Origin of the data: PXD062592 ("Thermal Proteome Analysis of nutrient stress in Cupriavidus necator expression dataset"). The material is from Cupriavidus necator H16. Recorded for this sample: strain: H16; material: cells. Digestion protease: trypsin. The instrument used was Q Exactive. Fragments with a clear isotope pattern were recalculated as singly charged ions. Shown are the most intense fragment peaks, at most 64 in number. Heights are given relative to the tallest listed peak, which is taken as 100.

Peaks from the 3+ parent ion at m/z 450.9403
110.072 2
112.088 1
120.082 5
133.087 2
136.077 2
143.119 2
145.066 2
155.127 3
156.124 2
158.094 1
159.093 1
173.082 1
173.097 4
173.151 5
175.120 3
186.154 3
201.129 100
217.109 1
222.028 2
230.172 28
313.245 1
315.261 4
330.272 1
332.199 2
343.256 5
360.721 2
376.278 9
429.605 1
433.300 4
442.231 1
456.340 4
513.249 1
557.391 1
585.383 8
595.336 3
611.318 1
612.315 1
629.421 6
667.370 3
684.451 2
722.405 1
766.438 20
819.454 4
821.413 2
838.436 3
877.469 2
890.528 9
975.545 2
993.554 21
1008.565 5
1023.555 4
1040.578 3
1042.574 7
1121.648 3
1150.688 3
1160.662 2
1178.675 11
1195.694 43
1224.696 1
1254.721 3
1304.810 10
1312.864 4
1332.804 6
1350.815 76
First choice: no confident match
Neutral mass: 1349.799 Da